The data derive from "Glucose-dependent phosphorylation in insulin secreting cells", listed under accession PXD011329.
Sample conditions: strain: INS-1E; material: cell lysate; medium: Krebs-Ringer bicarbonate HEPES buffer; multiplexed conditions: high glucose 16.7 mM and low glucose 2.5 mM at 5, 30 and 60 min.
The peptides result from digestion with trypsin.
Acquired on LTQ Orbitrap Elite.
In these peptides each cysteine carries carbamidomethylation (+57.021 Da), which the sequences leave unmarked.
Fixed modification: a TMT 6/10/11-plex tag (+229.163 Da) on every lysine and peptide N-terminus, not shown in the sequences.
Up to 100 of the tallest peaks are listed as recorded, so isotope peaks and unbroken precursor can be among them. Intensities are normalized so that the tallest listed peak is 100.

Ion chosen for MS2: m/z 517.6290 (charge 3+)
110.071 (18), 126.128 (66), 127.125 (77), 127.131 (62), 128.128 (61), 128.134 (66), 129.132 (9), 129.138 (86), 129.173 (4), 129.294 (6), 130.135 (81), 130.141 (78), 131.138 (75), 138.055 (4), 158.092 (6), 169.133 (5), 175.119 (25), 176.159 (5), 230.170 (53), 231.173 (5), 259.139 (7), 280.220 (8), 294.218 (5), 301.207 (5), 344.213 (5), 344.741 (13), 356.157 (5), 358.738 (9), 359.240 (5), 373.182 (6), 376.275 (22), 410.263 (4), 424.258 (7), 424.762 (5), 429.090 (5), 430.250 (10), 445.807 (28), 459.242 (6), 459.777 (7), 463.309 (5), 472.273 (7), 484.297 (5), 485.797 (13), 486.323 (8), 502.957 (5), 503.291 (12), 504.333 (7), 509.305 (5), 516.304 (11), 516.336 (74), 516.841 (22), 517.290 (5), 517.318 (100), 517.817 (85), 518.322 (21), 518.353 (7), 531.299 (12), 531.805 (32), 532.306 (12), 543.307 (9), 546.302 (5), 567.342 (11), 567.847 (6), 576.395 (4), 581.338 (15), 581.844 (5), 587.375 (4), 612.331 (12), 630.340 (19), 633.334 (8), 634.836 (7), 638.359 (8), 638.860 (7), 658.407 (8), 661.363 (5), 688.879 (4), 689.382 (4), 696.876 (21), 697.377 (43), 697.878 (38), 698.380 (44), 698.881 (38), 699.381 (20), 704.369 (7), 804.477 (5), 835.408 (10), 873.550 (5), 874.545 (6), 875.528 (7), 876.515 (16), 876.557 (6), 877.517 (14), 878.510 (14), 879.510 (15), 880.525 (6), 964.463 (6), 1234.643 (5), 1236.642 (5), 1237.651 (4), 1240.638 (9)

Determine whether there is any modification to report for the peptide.
None.

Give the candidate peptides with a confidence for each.
KEMASGVNTR
Estimated confidence: almost certain, 99%
Other possibilities: none found

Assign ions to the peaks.
tag reporter	126.128
tag reporter	127.125
tag reporter	127.131
tag reporter	128.128
tag reporter	128.134
tag reporter	129.132
tag reporter	129.138
tag reporter	130.135
tag reporter	130.141
tag reporter	131.138
y1-NH3	158.092
y1	175.119
cleaved tag	230.170
cleaved tag isotope	231.173
y2-NH3	259.139
b1++	294.218
b2++	358.738
b2++ isotope	359.240
y3-NH3	373.182
b3++	424.258
b3++ isotope	424.762
b4++	459.777
b5++	503.291
b6++	531.805
b6++ isotope	532.306
y5	546.302
b7++	581.338
b7++ isotope	581.844
y6	633.334
b8++	638.359
b8++ isotope	638.860
b9++	688.879
b9++ isotope	689.382
y7	704.369
y8	835.408

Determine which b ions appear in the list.
b1, b2, b3, b4, b5, b6, b7, b8 and b9.

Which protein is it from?
V-type proton ATPase 116 kDa subunit a 1 (Atp6v0a1, P25286), residues 255 to 264.